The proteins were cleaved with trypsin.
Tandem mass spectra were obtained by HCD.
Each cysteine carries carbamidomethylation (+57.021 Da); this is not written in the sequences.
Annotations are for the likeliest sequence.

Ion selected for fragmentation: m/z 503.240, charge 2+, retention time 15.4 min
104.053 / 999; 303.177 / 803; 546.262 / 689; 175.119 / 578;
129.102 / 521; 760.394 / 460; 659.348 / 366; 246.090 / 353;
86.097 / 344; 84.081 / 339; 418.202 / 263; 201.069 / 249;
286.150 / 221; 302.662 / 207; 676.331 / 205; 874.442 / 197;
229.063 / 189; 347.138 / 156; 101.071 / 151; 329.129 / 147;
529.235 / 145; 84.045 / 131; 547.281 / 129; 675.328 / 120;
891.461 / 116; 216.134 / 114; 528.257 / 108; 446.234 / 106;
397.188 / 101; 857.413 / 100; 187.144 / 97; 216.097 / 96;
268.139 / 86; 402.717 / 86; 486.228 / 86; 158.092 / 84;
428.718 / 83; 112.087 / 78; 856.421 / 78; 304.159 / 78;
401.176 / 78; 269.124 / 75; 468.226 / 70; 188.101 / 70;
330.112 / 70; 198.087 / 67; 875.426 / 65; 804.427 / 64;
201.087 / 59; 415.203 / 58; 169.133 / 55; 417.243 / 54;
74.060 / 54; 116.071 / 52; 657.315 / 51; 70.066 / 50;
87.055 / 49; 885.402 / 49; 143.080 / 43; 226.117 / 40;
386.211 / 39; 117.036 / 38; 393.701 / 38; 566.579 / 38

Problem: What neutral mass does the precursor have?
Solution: (m/z − 1.00728) × 2 = 1004.465 Da.

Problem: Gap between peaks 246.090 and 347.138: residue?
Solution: The gap comes to 101.048. The residue that fits is threonine (T), residue mass 101.048.

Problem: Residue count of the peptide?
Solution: 8 residues long.

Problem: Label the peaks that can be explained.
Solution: 175.119 y1 +R; 304.159 y2 +E; 418.202 y3 +N; 546.262 y4 +Q; 659.348 y5 +L; 760.394 y6 +T; 874.442 y7 +N; 246.090 b2 +MN; 347.138 b3 +T; 158.092 y1-NH3; 286.150 y2-H2O; 401.176 y3-NH3; 528.257 y4-H2O; 529.235 y4-NH3; 856.421 y7-H2O; 857.413 y7-NH3; 428.718 y7-H2O 2+; 229.063 b2-NH3; 329.129 b3-H2O; 330.112 b3-NH3; 188.101 internal-NT-CO; 198.087 internal-NT-H2O; 216.097 internal-NT; 74.060 immonium T; 84.045 immonium E-H2O; 86.097 immonium L/I; 87.055 immonium N; 101.071 immonium Q; 104.053 immonium M; 112.087 immonium R-NH3

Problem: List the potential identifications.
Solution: {"MNTLQNER": "90%"}

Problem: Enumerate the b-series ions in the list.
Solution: b2 and b3.

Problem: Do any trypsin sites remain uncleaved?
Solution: No.